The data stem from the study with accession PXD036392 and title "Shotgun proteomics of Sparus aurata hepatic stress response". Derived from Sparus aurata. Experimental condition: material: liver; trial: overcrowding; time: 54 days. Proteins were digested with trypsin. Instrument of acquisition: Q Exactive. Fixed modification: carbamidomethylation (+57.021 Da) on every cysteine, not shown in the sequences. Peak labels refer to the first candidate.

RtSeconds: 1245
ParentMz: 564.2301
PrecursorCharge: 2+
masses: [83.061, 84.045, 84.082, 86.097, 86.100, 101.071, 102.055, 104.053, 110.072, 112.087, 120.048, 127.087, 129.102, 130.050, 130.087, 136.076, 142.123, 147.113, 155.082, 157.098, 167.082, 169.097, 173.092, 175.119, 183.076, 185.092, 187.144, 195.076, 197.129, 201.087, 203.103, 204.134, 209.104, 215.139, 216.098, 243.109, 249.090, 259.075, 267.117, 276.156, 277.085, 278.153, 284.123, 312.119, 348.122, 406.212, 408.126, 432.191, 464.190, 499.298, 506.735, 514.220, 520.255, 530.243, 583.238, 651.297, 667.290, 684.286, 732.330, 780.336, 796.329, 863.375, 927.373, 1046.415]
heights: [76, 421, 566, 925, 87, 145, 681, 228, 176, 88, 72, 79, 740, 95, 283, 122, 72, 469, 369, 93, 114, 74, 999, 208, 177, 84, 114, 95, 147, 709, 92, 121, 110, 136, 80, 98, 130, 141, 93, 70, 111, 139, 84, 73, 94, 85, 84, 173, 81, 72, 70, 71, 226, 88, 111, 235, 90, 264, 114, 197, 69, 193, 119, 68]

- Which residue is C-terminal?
  Lysine (K).

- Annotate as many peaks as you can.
  y1: 147.113
y2: 278.153
y3: 406.212
y4: 520.255
y5: 651.297
y6: 780.336
y7: 927.373
y7(2+): 464.190
b2: 201.087
b3: 348.122
y1-H2O: 129.102
y1-NH3: 130.087
y7-CH4SO: 863.375
y7-CH4SO(2+): 432.191
b2-H2O: 183.076
b3-CH4SO: 284.123
a2: 173.092
int. M[Oxidation]EM: 408.126
immonium E-H2O: 84.045
immonium K-NH3: 84.082
immonium Q: 101.071
immonium E: 102.055
immonium M: 104.053

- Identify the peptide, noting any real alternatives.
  {"AEM[Oxidation]EMNQMK": "near certain, 98%"}

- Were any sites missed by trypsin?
  It has none.

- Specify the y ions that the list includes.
  y1, y2, y3, y4, y5, y6 and y7.

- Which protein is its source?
  Carboxypeptidase A4 (CPA2, A0A671TW43), residues 135 to 143.